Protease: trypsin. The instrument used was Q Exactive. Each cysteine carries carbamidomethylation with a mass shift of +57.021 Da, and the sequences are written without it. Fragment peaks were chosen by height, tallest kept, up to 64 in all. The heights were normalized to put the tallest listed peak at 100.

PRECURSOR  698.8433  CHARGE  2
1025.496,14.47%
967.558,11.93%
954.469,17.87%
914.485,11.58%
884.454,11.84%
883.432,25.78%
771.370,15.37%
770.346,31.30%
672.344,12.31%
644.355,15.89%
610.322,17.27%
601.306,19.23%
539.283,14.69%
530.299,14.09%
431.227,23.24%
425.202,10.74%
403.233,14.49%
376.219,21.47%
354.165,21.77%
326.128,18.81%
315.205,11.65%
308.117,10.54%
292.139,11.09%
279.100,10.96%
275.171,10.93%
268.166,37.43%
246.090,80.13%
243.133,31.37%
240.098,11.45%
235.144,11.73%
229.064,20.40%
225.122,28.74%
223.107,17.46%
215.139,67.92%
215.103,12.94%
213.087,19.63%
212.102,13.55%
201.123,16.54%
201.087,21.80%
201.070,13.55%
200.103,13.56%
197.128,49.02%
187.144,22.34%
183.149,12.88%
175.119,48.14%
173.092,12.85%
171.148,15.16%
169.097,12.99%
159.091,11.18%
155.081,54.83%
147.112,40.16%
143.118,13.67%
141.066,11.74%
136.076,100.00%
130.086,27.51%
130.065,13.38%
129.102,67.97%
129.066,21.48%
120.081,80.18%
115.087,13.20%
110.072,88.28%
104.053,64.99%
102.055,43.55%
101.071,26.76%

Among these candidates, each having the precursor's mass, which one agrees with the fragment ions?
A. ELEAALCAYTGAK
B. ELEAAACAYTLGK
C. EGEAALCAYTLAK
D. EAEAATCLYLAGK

ELEAALCAYTGAK, listed as A. Matched ions (b and y): 10 for A, 5 for B, 1 for C and 3 for D.

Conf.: near certain, 99%
Peaks accounted for:
102.055 → a1
129.102 → y1-H2O
130.086 → y1-NH3
136.076 → imm(Y)
147.112 → y1
201.123 → y2-NH3
215.139 → a2
225.122 → b2-H2O
243.133 → b2
275.171 → y3
354.165 → b3-H2O
376.219 → y4
425.202 → b4-H2O
539.283 → y5
610.322 → y6
770.346 → y7
883.432 → y8
954.469 → y9
1025.496 → y10